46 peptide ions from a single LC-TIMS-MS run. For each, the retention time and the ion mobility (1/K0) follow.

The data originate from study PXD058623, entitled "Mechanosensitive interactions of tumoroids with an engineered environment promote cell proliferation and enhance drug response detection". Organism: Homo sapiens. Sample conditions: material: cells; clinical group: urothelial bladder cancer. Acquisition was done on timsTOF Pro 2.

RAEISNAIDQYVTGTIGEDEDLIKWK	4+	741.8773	39.6	0.947
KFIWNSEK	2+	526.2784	17.4	0.843
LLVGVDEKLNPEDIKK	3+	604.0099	24.5	0.875
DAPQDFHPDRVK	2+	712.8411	10.8	0.944
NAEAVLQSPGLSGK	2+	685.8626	21.0	0.912
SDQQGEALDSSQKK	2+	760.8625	5.9	0.975
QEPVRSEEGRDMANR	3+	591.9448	6.9	0.813
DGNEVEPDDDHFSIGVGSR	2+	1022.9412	24.4	1.105
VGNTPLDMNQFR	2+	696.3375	27.6	0.945
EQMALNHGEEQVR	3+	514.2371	10.9	0.786
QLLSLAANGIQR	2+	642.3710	29.4	0.934
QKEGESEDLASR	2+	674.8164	6.8	0.903
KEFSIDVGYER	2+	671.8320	22.5	0.918
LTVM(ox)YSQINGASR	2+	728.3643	19.8	0.960
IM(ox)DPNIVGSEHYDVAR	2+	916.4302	20.3	1.072
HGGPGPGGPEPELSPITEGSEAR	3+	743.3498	21.7	0.852
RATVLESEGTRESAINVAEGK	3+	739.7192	17.1	0.984
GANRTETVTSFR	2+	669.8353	11.4	0.924
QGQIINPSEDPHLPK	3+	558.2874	20.0	0.834
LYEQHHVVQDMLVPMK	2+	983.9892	24.9	1.152
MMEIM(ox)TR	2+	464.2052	15.0	0.785
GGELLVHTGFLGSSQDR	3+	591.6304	28.3	0.855
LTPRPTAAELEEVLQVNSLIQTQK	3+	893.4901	38.8	1.055
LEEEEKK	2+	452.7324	10.1	0.758
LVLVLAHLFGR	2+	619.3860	41.1	0.950
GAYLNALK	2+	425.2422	15.2	0.760
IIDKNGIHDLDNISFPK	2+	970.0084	28.9	1.168
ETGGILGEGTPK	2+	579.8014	17.6	0.863
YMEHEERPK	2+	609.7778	5.6	0.871
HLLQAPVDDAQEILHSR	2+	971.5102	29.7	1.184
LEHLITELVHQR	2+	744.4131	25.1	1.016
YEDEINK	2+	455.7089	8.6	0.763
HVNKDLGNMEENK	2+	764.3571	7.7	0.975
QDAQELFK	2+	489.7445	19.0	0.819
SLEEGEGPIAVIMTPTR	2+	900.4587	36.2	1.070
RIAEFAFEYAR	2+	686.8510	28.2	0.962
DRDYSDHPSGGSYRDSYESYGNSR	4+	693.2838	11.4	0.901
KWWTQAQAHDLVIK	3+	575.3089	25.4	0.827
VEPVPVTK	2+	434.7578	11.9	0.782
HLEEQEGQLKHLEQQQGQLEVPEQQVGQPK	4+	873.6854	22.5	1.022
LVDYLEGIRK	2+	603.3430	25.3	0.902
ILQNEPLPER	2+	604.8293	17.7	0.864
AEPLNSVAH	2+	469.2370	12.3	0.793
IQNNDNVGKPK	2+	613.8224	5.3	0.895
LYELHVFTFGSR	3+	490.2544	34.0	0.753
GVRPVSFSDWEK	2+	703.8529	24.7	0.978